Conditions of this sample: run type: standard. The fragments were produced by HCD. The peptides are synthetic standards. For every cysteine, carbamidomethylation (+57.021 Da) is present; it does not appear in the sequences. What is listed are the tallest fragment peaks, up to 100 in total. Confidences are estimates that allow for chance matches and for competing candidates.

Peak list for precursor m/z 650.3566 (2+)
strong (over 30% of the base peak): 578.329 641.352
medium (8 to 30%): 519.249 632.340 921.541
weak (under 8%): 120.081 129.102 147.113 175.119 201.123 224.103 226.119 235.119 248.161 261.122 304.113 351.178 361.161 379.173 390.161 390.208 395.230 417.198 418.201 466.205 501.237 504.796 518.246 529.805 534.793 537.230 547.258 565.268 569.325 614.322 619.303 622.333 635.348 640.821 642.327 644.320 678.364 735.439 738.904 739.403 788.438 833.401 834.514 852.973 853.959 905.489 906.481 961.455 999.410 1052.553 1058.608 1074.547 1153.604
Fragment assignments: 147.11 [y1 +K] | 248.16 [y2 +T] | 395.23 [y3 +F] | 735.44 [y6 +INI] | 834.51 [y7 +V] | 921.54 [y8 +S] | 1058.61 [y9 +H] | 529.81 [y9^2] | 578.33 [y10^2 +P] | 379.17 [b4] | 466.21 [b5 +S] | 565.27 [b6 +V] | 678.36 [b7 +I] | 905.49 [b9 +NI] | 1052.55 [b10 +F] | 1153.60 [b11 +T] | 129.10 [y1-18] | 569.33 [y10-18^2] | 224.10 [b3-18] | 361.16 [b4-18] | 547.26 [b6-18] | 351.18 [a4] | 641.35 [precursor-18^2] | 235.12 [int(PH)] | 120.08 [Imm-F]
Leading candidate: GSPHSVINIFTK, probability 0.99
Monoisotopic mass: 1298.6983 Da
Mass error: +0.3 ppm
Matched intensity: 71%
Precursor neutral mass: 1298.699 Da